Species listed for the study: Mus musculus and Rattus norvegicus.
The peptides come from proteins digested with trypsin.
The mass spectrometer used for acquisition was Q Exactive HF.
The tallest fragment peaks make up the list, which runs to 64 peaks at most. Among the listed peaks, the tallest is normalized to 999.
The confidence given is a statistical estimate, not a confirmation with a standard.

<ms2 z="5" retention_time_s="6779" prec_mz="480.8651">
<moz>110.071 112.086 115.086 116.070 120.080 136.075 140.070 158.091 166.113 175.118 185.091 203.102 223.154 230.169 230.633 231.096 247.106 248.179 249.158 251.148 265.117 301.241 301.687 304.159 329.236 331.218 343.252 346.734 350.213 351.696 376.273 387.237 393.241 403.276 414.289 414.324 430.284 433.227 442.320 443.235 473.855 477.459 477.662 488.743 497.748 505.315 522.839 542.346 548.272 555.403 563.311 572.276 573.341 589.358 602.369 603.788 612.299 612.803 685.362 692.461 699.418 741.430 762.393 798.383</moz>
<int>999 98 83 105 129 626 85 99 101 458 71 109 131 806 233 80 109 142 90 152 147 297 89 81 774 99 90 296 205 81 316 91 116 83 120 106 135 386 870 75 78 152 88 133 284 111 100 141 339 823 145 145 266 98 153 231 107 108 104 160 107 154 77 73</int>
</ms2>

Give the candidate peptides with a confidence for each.
VILHLK(+229.16)EDQTEYLEERR (confidence 99%)

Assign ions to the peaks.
{"110.07": "imm(H)", "230.17": "tag ion", "136.08": "imm(Y)", "175.12": "y1", "433.23": "y6 2+", "548.27": "y8 2+", "497.75": "y7 2+", "230.63": "y3 2+", "603.79": "y9-NH3 2+", "477.46": "precursor-NH3 5+", "572.28": "y4-NH3", "488.74": "y7-H2O 2+", "393.24": "b8 3+", "612.80": "y9 2+ 13C", "612.30": "y9 2+", "685.36": "y5-NH3", "166.11": "y2 2+", "522.84": "b7-H2O 2+", "331.22": "y2", "158.09": "y1-NH3", "589.36": "b8 2+", "112.09": "imm(R-NH3)", "477.66": "precursor-NH3 5+ 13C", "351.70": "y5 2+", "443.24": "y3-NH3"}

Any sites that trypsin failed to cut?
2 found, after K6 and R16.